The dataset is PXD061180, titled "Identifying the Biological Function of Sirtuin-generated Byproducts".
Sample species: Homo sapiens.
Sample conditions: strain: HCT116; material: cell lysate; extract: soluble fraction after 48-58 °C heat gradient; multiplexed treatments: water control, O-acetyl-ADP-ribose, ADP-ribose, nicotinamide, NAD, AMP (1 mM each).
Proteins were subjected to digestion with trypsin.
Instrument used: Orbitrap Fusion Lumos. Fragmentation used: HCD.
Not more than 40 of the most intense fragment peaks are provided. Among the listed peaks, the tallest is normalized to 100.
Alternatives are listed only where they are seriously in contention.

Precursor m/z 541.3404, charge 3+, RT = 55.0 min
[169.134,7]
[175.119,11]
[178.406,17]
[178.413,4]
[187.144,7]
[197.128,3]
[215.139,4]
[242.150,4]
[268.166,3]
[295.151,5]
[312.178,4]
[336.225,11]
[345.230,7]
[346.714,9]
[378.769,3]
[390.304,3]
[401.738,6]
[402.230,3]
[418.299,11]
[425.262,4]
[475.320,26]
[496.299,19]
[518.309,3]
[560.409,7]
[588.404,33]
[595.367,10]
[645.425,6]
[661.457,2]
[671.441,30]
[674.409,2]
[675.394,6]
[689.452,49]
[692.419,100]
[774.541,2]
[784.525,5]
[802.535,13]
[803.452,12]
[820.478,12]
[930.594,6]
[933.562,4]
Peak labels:
175.12,y1 +R
312.18,y2 +H
425.26,y3 +L
496.30,y4 +A
595.37,y5 +V
692.42,y6 +P
346.71,y6(2+)
820.48,y7 +Q
933.56,y8 +L
418.30,b1 +[+304.2071]-I
475.32,b2 +G
588.40,b3 +I
689.45,b4 +T
802.54,b5 +L
930.59,b6 +Q
295.15,y2-NH3
675.39,y6-NH3
803.45,y7-NH3
402.23,y7-NH3(2+)
671.44,b4-H2O
784.53,b5-H2O
390.30,a1
560.41,a3
661.46,a4
774.54,a5
169.13,internal PV-CO
187.14,internal IT-CO
197.13,internal PV
215.14,internal IT
242.15,internal LQ
268.17,internal PVA
518.31,internal PVALH
Leading candidate: [+304.2071]-IGITLQPVALHR
Estimated confidence: 0.99
Modifications: a TMTpro tag on the N-terminus; Elemental formula: C68[13C]7H129N19[15N]2O18; Calculated monoisotopic mass: 1621.0000 Da; Mass error: -0.4 ppm; Intensity explained: 88%; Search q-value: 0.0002; Taxon: Homo sapiens; Observed mass: 1620.999 Da; Order not shown by the fragments: none